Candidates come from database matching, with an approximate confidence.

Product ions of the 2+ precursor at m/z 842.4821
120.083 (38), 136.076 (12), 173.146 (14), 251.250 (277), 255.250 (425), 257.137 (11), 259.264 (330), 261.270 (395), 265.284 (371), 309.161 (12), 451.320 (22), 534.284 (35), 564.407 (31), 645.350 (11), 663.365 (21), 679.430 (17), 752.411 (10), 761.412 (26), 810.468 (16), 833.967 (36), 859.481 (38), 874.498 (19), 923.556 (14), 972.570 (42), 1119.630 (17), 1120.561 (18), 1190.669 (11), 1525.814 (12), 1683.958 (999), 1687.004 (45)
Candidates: {"[TMTpro]-NDLNLMDIK[TMTpro]": 0.90}
Chemical formula: C61[13C]14H128N14[15N]4O22S
Mass error: -1.5 ppm
Bond coverage: 6 of 8
Precursor neutral mass: 1682.950 Da
Explained peaks:
451.320,y1+
534.284,b2+
564.407,y2+
679.430,y3+
761.412,b4+
810.468,y4+
833.967,precursor-NH3++
874.498,b5+
923.556,y5+
1120.561,b7+
1683.958,precursor+

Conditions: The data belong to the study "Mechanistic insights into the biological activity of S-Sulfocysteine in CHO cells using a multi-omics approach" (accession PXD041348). The sample analysed here came from Cricetulus griseus. Conditions of this sample: run type: fraction series; strain: CHO-K1 GS; material: cells; extract: tryptic peptides, high pH reversed-phase fraction; fraction: fraction 3. Digestion protease: trypsin. Acquisition was done on timsTOF Pro.